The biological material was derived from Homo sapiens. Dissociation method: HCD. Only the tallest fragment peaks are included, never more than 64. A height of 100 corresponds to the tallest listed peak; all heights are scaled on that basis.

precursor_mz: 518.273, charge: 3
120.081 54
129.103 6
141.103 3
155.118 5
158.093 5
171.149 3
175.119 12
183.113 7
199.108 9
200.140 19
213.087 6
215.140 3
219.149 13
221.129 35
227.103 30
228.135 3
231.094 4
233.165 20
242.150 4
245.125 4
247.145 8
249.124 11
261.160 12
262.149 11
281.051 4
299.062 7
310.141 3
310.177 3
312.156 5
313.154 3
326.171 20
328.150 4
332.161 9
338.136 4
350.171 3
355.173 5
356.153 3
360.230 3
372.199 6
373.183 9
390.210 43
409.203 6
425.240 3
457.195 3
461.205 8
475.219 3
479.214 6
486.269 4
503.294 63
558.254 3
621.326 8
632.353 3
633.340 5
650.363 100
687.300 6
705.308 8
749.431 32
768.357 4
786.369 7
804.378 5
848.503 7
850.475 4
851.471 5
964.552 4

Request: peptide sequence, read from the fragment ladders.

The neutral mass is 1551.797 Da for the 3+ precursor at m/z 518.273.

y series, read from the C-terminus, starting from water plus a proton (19.018):
y1 175.119: +156.101 = R
y2 262.149: +87.030 = S
y3 390.210: +128.061 = Q
y4 503.294: +113.084 = L/I
y5 650.363: +147.069 = F
y6 749.431: +99.068 = V
y7 848.503: +99.072 = V
Delta (MH+ - last y): 704.30 = a stretch that the mass alone does not identify

b series, reading in from the N-terminus, initial value a proton (1.007):
b2 249.124: +248.117 = a mass that would fit F + T
b3 350.171: +101.047 = T
b4 479.214: +129.043 = E
b6 705.308: +226.094 = a mass that would fit E + P
b7 804.378: +99.070 = V

Partial sequence: (248.117 Da)TE(226.094 Da)VVFLQSR. Mass does not tell L from I, so L stands for either.

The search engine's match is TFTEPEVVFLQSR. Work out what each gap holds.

TF weighs 248.116, for the gap of 248.117.
PE weighs 226.095, for the gap of 226.094.
Peptide mass: 1551.793 Da (calculated).

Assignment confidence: confident
Peak assignments: 175.119 (y1 +R), 262.149 (y2 +S), 390.210 (y3 +Q), 503.294 (y4 +L), 650.363 (y5 +F), 749.431 (y6 +V), 848.503 (y7 +V), 249.124 (b2 +TF), 350.171 (b3 +T), 479.214 (b4 +E), 705.308 (b6 +PE), 804.378 (b7 +V), 158.093 (y1-NH3), 245.125 (y2-NH3), 372.199 (y3-H2O), 373.183 (y3-NH3), 486.269 (y4-NH3), 632.353 (y5-H2O), 633.340 (y5-NH3), 332.161 (b3-H2O), 461.205 (b4-H2O), 558.254 (b5-H2O), 687.300 (b6-H2O), 786.369 (b7-H2O), 221.129 (a2), 199.108 (EP-CO internal), 219.149 (VF-CO internal), 227.103 (EP internal), 233.165 (FL-CO internal), 242.150 (LQ internal), 247.145 (VF internal), 261.160 (FL internal), 310.141 (TEP-H2O internal), 326.171 (PEV internal), 328.150 (TEP internal), 360.230 (VFL internal), 425.240 (PEVV internal), 457.195 (TEPE internal), 475.219 (FTEP internal), 120.081 (immonium F)